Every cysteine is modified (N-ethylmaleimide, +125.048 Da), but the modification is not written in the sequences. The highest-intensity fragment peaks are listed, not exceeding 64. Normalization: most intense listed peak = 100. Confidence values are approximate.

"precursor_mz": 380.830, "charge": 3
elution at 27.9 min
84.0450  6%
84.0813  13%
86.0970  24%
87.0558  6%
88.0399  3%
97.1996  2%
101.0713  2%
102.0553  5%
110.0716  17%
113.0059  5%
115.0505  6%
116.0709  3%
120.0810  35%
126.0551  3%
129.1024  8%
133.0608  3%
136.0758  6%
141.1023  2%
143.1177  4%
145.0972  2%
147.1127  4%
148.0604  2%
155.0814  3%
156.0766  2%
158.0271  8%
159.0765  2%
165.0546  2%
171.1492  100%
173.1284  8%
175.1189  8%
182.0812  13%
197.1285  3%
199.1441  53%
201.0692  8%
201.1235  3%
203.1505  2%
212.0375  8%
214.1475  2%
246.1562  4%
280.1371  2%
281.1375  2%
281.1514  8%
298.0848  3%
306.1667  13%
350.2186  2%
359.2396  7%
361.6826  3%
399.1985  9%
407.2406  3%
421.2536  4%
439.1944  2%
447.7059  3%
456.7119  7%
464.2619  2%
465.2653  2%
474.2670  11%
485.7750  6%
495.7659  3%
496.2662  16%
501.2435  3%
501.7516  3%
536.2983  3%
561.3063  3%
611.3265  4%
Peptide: CDGEHDLAR, probability 99%
PTMs: only the fixed ones
Formula: C45H69N15O18S
Theoretical neutral mass: 1139.4666 Da
Bond coverage: 7 of 8
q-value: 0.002
Termini: one end was not made by the enzyme
Residues the ladder does not order: G3-E4
Identified fragments:
m/z 84.05: immonium E-H2O
m/z 86.10: immonium L/I
m/z 88.04: immonium D
m/z 102.06: immonium E
m/z 110.07: immonium H
m/z 175.12: y1
m/z 201.07: a1
m/z 246.16: y2
m/z 306.17: y5++
m/z 359.24: y3
m/z 361.68: y6-H2O++
m/z 399.20: y7++
m/z 447.71: y8-H2O++
m/z 456.71: y8++
m/z 474.27: y4
m/z 611.33: y5

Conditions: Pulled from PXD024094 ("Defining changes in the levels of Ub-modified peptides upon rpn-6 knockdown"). The origin of the sample is Caenorhabditis elegans. Experimental condition: material: whole worms; genotype: wild type; time: day 5 of adulthood; extract: diGly (K-ε-GG) peptide enrichment; treatment: vector RNAi (control). Proteins were subjected to digestion with trypsin. Fragmentation by HCD; spectra measured on Q Exactive HF.